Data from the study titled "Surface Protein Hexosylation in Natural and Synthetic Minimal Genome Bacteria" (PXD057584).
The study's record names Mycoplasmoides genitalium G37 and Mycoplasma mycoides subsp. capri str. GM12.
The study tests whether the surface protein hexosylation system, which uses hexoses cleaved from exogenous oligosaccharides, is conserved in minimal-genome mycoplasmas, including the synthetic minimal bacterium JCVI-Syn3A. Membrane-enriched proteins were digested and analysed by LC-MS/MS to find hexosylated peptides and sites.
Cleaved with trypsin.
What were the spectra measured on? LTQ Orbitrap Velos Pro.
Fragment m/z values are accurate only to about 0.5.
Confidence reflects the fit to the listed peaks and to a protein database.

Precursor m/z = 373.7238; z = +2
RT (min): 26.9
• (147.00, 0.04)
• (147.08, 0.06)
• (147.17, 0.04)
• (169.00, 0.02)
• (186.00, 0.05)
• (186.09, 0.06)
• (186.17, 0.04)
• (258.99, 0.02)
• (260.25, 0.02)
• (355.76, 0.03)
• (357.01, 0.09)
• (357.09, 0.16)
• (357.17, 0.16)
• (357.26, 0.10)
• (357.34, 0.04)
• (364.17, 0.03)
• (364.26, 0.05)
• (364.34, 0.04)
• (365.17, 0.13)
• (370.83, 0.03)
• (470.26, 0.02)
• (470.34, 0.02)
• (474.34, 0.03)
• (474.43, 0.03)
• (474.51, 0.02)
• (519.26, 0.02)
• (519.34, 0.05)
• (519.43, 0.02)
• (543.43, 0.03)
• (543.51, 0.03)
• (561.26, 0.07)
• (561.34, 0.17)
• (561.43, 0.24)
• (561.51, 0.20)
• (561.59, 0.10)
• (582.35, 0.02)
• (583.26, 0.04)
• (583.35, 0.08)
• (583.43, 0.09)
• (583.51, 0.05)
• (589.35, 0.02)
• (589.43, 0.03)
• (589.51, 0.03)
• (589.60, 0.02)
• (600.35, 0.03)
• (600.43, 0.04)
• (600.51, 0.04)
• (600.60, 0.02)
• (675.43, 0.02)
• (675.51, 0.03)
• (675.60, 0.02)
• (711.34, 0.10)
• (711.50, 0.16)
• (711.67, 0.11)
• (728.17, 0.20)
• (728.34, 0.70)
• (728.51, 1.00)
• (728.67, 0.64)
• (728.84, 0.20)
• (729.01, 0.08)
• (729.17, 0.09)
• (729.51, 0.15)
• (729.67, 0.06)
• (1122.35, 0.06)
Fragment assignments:
mz,ion
147.08,y1 +K
260.25,y2 +I
474.43,y4 +TL
561.43,y5 +S
675.51,y6 +N
186.09,b2 +AN
600.43,b6
543.43,y5-H2O
169.00,b2-NH3
357.17,b4-NH3
470.26,b5-NH3
582.35,b6-H2O
583.43,b6-NH3
Candidate: ANSTLIK
Conf.: 80%
Also possible: something else, 20%